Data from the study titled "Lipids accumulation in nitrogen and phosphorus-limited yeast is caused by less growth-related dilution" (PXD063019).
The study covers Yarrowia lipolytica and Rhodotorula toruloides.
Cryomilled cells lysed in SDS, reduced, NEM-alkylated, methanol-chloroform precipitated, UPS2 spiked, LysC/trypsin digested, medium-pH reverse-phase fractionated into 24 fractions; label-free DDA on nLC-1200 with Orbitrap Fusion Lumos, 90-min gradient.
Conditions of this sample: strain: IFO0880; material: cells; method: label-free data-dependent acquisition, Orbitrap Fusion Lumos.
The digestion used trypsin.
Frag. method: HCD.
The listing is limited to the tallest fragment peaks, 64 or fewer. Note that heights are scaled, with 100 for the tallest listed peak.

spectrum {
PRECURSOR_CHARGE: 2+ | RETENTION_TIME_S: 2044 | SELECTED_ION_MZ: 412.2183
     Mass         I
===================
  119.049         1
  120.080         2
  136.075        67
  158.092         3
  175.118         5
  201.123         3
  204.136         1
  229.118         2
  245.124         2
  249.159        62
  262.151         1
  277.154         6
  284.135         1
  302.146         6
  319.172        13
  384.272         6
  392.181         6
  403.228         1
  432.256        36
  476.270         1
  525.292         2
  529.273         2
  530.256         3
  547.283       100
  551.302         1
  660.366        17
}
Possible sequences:
1. YIDIGSR, 0.99
Modified residues: none
Elemental formula: C36H58N10O12
Matched intensity: 95%
Cleavages seen: 6 of 6
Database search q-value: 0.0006
Observed mass: 822.422 Da
Stretches of unproven order: none
Identified fragments: 136.08 (immonium Y); 158.09 (y(1)-17); 175.12 (y(1)); 201.12 (int(ID-28)); 229.12 (int(ID)); 245.12 (y(2)-17); 249.16 (a(2)); 262.15 (y(2)); 277.15 (b(2)); 302.15 (y(3)-17); 319.17 (y(3)); 392.18 (b(3)); 432.26 (y(4)); 529.27 (y(5)-18); 530.26 (y(5)-17); 547.28 (y(5)); 660.37 (y(6))